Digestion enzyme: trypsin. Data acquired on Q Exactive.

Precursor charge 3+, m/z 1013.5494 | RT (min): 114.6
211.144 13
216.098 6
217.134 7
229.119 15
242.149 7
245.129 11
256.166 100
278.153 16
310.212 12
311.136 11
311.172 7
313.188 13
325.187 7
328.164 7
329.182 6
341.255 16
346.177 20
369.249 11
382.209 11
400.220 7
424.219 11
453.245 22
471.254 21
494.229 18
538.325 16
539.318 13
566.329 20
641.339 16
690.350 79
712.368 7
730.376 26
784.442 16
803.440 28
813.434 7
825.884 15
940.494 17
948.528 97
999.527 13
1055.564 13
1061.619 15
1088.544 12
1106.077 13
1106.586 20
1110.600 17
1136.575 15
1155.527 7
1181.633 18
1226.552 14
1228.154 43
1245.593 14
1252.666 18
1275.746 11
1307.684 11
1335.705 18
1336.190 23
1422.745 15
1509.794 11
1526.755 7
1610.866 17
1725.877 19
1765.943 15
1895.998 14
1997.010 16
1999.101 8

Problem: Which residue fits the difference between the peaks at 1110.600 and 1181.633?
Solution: Gap of 71.033 observed, consistent with residue mass 71.037 for alanine (A).

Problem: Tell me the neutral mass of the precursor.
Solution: 3037.626 Da. Working: subtract the proton mass 1.00728 from the m/z, then multiply by 3.

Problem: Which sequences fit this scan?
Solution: LAALGGTPFTLTGLDTSGLAAGLHLPVSEMK
Confidence: 99%

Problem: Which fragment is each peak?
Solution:
* 211.14 = int LP
* 216.10 = int GGT
* 217.13 = int PF-CO
* 229.12 = int LD
* 242.15 = int ALG
* 245.13 = int PF
* 256.17 = b3
* 278.15 = y2
* 310.21 = int LPV
* 313.19 = int AALG
* 328.16 = int TPF-H2O
* 329.18 = int LGGT
* 341.26 = a4
* 346.18 = int TPF
* 369.25 = b4
* 494.23 = y4
* 566.33 = b7-H2O
* 690.35 = y6
* 803.44 = y7
* 940.49 = y8
* 1055.56 = y21++
* 1106.08 = y22++
* 1106.59 = y22++ isotope
* 1110.60 = y10
* 1181.63 = y11
* 1228.15 = y24++
* 1252.67 = y12
* 1335.71 = y27++
* 1509.79 = y15
* 1610.87 = y16
* 1725.88 = y17
* 1896.00 = y19
* 1997.01 = y20

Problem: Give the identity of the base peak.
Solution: Peak m/z 256.166 -> b3: the first 3 residues (LAA), charge 1+.

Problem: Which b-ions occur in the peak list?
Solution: b3 and b4.

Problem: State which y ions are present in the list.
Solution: y2, y4, y6, y7, y8, y10, y11, y12, y15, y16, y17, y19, y20, y21, y22, y24 and y27.

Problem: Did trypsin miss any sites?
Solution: No missed cleavages.